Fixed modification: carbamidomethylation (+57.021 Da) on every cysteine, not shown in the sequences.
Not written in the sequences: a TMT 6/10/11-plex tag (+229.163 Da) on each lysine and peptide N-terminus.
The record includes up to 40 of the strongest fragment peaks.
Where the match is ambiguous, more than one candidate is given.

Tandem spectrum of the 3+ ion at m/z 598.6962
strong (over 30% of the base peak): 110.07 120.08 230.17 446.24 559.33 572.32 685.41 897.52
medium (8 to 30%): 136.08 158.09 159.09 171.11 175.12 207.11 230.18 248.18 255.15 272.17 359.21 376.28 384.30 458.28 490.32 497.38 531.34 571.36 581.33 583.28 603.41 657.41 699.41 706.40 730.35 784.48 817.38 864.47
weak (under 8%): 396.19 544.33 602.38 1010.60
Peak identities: 158.09: y1-NH3; 175.12: y1; 230.17: whole tag; 255.15: y2-NH3; 272.17: y2; 359.21: b1; 458.28: b2; 544.33: a3; 571.36: y5; 572.32: b3; 657.41: a4; 685.41: b4; 699.41: y6; 784.48: b5; 897.52: y8; 1010.60: y9
Possible peptides: {"EVNIVLPTQSIVPR": "99%"}
Calculated mass: 1793.0614 Da | Precursor error: +3.0 ppm | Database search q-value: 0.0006 | Protein: Nitric oxide-associated protein 1 (NOA1, Q8NC60) | Protein positions: 514-527 | Taxon: Homo sapiens

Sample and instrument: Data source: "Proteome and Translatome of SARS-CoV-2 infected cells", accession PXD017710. Sample organism: Homo sapiens. The proteins had been digested by trypsin. Instrument: Q Exactive HF; fragmentation: HCD.